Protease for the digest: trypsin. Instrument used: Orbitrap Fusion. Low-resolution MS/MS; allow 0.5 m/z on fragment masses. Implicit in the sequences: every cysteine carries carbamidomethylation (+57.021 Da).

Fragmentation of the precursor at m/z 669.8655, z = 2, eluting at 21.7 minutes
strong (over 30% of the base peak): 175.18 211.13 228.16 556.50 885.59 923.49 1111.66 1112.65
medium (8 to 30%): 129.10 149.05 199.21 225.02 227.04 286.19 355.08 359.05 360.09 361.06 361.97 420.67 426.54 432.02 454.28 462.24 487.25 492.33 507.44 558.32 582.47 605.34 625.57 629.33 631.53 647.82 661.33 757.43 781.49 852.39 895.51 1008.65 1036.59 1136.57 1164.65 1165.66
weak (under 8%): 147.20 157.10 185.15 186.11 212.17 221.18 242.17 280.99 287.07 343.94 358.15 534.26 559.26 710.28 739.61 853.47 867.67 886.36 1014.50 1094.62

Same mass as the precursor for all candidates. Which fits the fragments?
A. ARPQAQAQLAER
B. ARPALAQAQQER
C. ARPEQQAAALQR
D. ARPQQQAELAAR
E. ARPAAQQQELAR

C

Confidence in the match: confident
Fragment matches: 1111.66 -> y10, 211.13 -> b2-NH3, 228.16 -> b2, 556.50 -> y10^2+, 175.18 -> y1, 923.49 -> b9, 885.59 -> y8, 1112.65 -> y10 13C, 1036.59 -> b10, 629.33 -> y6, 1164.65 -> b11, 454.28 -> b4, 286.19 -> y2-NH3, 487.25 -> y4, 757.43 -> y7, 462.24 -> b9^2+, 895.51 -> a9, 852.39 -> b8, 625.57 -> y11-H2O^2+, 781.49 -> b7, 558.32 -> y5, 582.47 -> b5, 1094.62 -> y10-NH3, 157.10 -> y1-H2O, 1014.50 -> y9, 710.28 -> b6, 853.47 -> b8 13C